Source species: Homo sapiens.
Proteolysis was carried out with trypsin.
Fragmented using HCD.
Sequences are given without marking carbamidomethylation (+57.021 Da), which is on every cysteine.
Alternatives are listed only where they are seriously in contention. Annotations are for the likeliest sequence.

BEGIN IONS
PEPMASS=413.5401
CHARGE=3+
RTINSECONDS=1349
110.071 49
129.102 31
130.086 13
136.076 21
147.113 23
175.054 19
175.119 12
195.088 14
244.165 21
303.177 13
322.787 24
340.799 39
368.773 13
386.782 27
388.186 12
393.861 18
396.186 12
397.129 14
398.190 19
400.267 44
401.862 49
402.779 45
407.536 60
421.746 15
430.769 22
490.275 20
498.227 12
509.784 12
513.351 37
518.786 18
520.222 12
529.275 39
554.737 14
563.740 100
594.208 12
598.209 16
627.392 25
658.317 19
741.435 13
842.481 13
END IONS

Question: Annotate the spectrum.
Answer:
ion	m/z
y1 +K	147.113
y2 +P	244.165
y3 +R	400.267
y4 +L	513.351
y5 +N	627.392
y6 +N	741.435
y7 +T	842.481
y7²⁺	421.746
y8²⁺ +H	490.275
y9²⁺ +G	518.786
b3 +[+42.0106]-CGH	397.129
b8²⁺	498.227
y1-H2O	129.102
y1-NH3	130.086
y9-H2O²⁺	509.784
b5-H2O	594.208
a1	175.054
precursor-H2O³⁺	407.536
GH internal	195.088
immonium H	110.071

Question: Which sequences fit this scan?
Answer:
- [+42.0106]-CGHTNNLRPK | near certain, 99%

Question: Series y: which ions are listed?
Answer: y1, y2, y3, y4, y5, y6, y7, y8 and y9.

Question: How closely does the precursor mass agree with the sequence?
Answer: The theoretical value, m/z 413.5401, yields a relative error of -0.1 ppm.

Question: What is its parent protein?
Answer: Ubiquitin-ribosomal protein eL40 fusion protein (UBA52, P62987), residues 115 to 124.